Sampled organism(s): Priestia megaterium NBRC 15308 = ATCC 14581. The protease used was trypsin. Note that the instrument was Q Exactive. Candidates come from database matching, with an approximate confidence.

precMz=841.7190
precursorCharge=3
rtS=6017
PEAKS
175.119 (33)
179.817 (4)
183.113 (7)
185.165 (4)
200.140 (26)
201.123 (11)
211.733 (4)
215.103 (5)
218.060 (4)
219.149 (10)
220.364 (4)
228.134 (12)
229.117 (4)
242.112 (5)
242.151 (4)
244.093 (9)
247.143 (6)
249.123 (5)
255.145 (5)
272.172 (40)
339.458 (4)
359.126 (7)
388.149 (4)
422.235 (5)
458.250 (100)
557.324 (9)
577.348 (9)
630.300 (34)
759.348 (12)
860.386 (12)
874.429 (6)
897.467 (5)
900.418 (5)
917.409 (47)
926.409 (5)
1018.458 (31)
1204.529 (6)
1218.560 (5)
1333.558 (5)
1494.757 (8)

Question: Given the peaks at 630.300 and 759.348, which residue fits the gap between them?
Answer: The match is glutamate (E): gap 129.048, residue mass 129.043.

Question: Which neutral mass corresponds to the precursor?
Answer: From (m/z − 1.00728) × 3 we get 2522.135 Da.

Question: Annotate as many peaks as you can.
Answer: 175.119 (y1 +R) | 272.172 (y2 +P) | 458.250 (y3 +W) | 630.300 (y5 +GD) | 759.348 (y6 +E) | 860.386 (y7 +T) | 917.409 (y8 +G) | 1018.458 (y9 +T) | 1204.529 (y10 +W) | 1333.558 (y11 +E) | 215.103 (b2 +VD) | 255.145 (y2-NH3) | 926.409 (b9-H2O) | 201.123 (VE-CO internal) | 219.149 (FV-CO internal) | 229.117 (VE internal) | 242.151 (QL internal) | 244.093 (DQ internal) | 247.143 (FV internal) | 249.123 (TF internal) | 388.149 (QDSG internal)

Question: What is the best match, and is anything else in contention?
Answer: VDQDSGQLTFVEWTGTEGDWPR
Match confidence: confident

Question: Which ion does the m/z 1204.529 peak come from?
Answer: The ion y10 gives the peak at m/z 1204.529; it corresponds to the last 10 residues (WTGTEGDWPR), charge 1+.